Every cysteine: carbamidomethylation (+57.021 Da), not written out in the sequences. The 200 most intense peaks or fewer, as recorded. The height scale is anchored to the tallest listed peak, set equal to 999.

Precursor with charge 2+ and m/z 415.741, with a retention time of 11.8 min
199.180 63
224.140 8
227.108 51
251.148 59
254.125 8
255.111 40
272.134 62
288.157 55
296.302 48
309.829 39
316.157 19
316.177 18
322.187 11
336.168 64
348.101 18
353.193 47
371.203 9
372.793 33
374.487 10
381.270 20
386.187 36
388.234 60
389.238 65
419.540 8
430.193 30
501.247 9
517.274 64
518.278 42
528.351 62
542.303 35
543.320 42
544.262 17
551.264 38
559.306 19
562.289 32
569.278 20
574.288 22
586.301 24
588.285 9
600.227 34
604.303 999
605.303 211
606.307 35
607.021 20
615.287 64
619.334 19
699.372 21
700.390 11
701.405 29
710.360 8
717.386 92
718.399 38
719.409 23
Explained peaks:
388.234: y(3) +VNR
517.274: y(4) +E
604.303: y(5) +S
717.386: y(6) +L
272.134: y(2)-NH3
371.203: y(3)-NH3
586.301: y(5)-H2O
699.372: y(6)-H2O
199.180: a(2)
430.193: int SEVN
518.278: y(4)+i
605.303: y(5)+i
606.307: y(5)+2i
Top candidate: LLSEVNR
Probability correct: 98%
Lower-ranked matches: -
Modifications: none; Elemental formula: C35H63N11O12; Calculated monoisotopic mass: 829.4658 Da; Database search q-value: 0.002

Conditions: The origin of the sample is Ovis aries. Protein cleavage by trypsin. Recorded on timsTOF Pro.